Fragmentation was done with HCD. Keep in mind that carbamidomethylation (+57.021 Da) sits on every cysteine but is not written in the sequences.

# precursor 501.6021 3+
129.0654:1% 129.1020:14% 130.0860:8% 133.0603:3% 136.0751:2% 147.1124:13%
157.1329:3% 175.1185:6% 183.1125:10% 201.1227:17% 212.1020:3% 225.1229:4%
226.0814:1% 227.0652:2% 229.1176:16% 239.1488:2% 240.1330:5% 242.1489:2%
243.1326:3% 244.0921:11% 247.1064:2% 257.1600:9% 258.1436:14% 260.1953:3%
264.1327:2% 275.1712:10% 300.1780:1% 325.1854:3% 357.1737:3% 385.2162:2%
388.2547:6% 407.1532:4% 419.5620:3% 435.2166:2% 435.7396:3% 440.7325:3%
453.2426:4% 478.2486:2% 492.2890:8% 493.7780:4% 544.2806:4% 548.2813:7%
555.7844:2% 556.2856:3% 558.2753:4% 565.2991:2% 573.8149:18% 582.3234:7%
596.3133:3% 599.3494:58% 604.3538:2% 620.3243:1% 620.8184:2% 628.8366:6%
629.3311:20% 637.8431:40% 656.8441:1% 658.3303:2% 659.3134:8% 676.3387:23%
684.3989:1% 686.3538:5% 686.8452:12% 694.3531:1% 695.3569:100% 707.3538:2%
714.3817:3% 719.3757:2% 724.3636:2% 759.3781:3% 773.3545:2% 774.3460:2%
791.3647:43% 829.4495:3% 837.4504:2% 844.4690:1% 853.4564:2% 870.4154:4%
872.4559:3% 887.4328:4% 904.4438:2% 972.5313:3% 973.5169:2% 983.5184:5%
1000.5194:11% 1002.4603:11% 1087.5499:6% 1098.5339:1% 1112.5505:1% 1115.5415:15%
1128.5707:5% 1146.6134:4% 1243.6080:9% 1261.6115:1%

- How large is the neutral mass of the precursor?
  1501.784 Da; that is (m/z − 1.00728) times 3.

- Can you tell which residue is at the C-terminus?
  Lysine (K).

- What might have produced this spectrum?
  IDQYLRDPNLQK [confident, 99%]

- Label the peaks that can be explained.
  147.11 (y1+) | 275.17 (y2+) | 388.25 (y3+) | 599.35 (y5+) | 300.18 (y5++) | 714.38 (y6+) | 435.74 (y7++) | 492.29 (y8++) | 1146.61 (y9+) | 573.81 (y9++) | 637.84 (y10++) | 695.36 (y11++) | 229.12 (b2+) | 357.17 (b3+) | 904.44 (b7+) | 1115.54 (b9+) | 558.28 (b9++) | 129.10 (y1-H2O+) | 130.09 (y1-NH3+) | 257.16 (y2-H2O+) | 258.14 (y2-NH3+) | 582.32 (y5-NH3+) | 853.46 (y7-NH3+) | 565.30 (y9-NH3++) | 628.84 (y10-H2O++) | 629.33 (y10-NH3++) | 686.35 (y11-H2O++) | 686.85 (y11-NH3++) | 887.43 (b7-NH3+) | 201.12 (a2+) | 1087.55 (a9+) | 212.10 (internal PN) | 242.15 (internal LQ) | 244.09 (internal DQ) | 325.19 (internal PNL) | 385.22 (internal LRD) | 407.15 (internal DQY) | 453.24 (internal PNLQ) | 548.28 (internal YLRD) | 136.08 (Y immonium)

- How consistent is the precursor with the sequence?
  The error is -2.9 ppm relative to the theoretical m/z of 501.6036.

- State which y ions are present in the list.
  y1, y2, y3, y5, y6, y7, y8, y9, y10 and y11.

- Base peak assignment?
  For m/z 695.3569, the assignment is y11++: the last 11 residues (DQYLRDPNLQK), charge 2+.